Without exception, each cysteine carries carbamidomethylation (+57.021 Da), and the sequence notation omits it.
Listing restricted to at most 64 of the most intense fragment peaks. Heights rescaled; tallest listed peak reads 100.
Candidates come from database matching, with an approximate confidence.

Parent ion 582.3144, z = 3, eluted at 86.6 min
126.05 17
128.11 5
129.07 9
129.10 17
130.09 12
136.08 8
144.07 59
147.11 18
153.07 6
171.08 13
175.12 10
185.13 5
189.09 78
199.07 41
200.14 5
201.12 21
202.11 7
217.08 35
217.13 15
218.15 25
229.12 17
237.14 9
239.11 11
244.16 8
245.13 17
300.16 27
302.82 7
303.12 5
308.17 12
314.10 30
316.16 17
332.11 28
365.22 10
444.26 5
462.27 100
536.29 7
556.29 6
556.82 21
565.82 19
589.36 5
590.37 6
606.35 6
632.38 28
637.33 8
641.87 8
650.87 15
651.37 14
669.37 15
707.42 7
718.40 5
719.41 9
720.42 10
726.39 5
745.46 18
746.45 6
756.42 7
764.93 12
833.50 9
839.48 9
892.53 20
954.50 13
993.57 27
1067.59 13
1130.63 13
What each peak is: 147.11: y1 | 218.15: y2 | 365.22: y3 | 462.27: y4 | 632.38: y6 | 745.46: y7 | 892.53: y8 | 993.57: y9 | 1130.63: y10 | 565.82: y10(2+) | 650.87: y12(2+) | 707.42: y13(2+) | 764.93: y14(2+) | 217.08: b2 | 332.11: b3 | 129.10: y1-H2O | 130.09: y1-NH3 | 200.14: y2-H2O | 201.12: y2-NH3 | 444.26: y4-H2O | 556.82: y10-H2O(2+) | 606.35: y11-H2O(2+) | 641.87: y12-H2O(2+) | 199.07: b2-H2O | 314.10: b3-H2O | 189.09: a2 | 185.13: int IA | 217.13: int PF-CO | 229.12: int DI | 237.14: int VH | 239.11: int HT | 245.13: int PF | 300.16: int DIA | 308.17: int AVH | 316.16: int PFA
Peptide: DTDIAVHTFLGIPFAK [0.99]
Modifications: none; Theoretical neutral mass: 1743.9196 Da; Source protein: Pyrethroid hydrolase Ces2e (Ces2e, Q8BK48); Neutral mass: 1743.921 Da

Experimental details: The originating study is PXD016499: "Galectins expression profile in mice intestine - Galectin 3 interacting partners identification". Sampled organism(s): Mus musculus. Sample conditions: strain: C57BL/6; material: jejunum enterocytes. Protease: trypsin. Peptides were fragmented with HCD.